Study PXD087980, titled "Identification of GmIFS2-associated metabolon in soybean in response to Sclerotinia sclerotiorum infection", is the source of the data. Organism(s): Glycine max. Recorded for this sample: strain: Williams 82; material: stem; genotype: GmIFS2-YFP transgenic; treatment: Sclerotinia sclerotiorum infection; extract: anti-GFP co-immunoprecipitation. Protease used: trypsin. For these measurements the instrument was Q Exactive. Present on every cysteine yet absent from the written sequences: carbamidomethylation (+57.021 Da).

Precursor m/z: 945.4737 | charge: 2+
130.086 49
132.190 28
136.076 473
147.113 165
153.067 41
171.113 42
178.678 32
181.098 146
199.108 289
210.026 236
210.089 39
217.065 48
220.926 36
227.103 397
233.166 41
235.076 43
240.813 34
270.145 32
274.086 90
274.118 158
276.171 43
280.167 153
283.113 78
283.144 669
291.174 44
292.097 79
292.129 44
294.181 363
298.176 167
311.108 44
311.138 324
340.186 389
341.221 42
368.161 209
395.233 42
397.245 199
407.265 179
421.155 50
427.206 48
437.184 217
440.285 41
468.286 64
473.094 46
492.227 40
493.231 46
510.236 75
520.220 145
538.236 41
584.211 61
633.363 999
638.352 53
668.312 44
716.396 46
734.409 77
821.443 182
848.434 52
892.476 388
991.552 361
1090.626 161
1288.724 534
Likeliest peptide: YFGSM(+15.99)PTVVASTPELFK [99%]
PTMs: oxidation on M5
Formula: C88H132N18O26S
Calculated mass: 1888.9281 Da
Precursor error: +2.5 ppm
Matched intensity: 83%
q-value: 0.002
Order taken from the database: Y1-F2, S4-M5, P6-T7, P13-E14
Peaks accounted for: y_1-NH3 at 130.086; imm(Y) at 136.076; y_1 at 147.113; int(VA) at 171.113; int(PT-H2O) at 181.098; int(PT) at 199.108; int(SM(+15.99)-H2O) at 217.065; int(PE) at 227.103; int(SM(+15.99)) at 235.076; int(GSM(+15.99)-H2O) at 274.086; int(FGS-H2O) at 274.118; y_2-H2O at 276.171; int(PTV-H2O) at 280.167; a_2 at 283.144; int(GSM(+15.99)) at 292.097; int(FGS) at 292.129; y_2 at 294.181; int(PTV) at 298.176; b_2 at 311.138; int(PEL) at 340.186; b_3 at 368.161; int(PTVV) at 397.245; y_3 at 407.265; b_4-H2O at 437.184; y_5 at 633.363; y_6-H2O at 716.396; y_6 at 734.409; y_7 at 821.443; y_8 at 892.476; y_9 at 991.552; y_10 at 1090.626; y_12 at 1288.724